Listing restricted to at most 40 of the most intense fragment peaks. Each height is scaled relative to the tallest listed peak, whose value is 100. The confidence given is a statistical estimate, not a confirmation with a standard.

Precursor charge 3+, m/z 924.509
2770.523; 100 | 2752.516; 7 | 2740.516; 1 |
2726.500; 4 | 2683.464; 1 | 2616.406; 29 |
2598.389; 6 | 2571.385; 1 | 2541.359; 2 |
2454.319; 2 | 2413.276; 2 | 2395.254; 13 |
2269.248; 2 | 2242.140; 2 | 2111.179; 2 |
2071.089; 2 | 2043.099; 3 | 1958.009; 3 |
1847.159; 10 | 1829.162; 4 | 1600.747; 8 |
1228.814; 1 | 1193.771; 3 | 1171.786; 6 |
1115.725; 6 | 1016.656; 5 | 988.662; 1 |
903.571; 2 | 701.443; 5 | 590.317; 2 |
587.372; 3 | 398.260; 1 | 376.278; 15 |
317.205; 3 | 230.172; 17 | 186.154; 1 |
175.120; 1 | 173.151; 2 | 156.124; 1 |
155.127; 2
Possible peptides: {"(+229.16)-SWSASGTNVTGVSDK(+229.16)LPLDK(+229.16) and a sodium ion in place of a proton (+21.982 Da), position not fixed by the fragments": "low, 40%"}
Neutral mass: 2770.505 Da
Assignments: 230.172 whole tag | 317.205 b1 | 376.278 y1 | 590.317 b3 | 701.443 y4 | 1171.786 y6 | 1600.747 b14 | 1958.009 b15 | 2043.099 a16 | 2071.089 b16 | 2111.179 y16 | 2269.248 y18

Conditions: Taxon: Cupriavidus necator H16. The proteins underwent trypsin digestion. The measurements were made on Q Exactive. The peak lists were processed by MaxQuant, which moves fragments of known charge to their 1+ m/z.